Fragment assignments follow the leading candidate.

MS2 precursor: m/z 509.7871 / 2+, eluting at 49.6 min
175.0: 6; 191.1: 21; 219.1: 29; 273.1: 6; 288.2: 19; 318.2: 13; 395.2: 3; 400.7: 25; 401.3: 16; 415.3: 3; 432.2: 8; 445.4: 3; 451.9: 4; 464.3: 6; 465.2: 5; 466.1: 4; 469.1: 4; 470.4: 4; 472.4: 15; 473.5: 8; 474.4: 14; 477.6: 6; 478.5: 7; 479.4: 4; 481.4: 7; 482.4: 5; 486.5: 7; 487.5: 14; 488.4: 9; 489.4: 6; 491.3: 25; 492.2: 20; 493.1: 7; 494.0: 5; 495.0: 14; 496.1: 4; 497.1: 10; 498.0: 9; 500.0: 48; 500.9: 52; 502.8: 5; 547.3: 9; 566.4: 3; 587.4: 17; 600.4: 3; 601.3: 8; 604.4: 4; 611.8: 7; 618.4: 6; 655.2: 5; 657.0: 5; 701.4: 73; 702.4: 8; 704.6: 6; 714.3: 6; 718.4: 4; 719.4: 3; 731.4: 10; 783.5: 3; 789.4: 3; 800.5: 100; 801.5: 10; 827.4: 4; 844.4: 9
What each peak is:
288.2,y2 +LR
401.3,y3 +I
472.4,y4 +A
587.4,y5 +D
701.4,y6 +N
800.5,y7 +V
400.7,y7 2+
474.4,y8 2+ +F
219.1,b2 +AF
318.2,b3 +V
432.2,b4 +N
547.3,b5 +D
618.4,b6 +A
731.4,b7 +I
844.4,b8 +L
783.5,y7-NH3
415.3,b4-NH3
600.4,b6-H2O
601.3,b6-NH3
714.3,b7-NH3
827.4,b8-NH3
191.1,a2
500.9,parent-H2O 2+
702.4,y6 iso1
801.5,y7 iso1
Hits:
- AFVNDAILR (confidence 99%)
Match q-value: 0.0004; From protein: Glycoside hydrolase 123 catalytic domain-containing protein (CD630_25470, Q182N4); Protein positions: 99-107; Taxon: Clostridioides difficile; Order not fixed by the main ion series: none

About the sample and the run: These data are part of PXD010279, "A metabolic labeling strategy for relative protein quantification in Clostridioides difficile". Derived from Clostridioides difficile 630. The digestion used trypsin. Acquired on LTQ Orbitrap Velos with CID. Fragment tolerance: 0.5 m/z.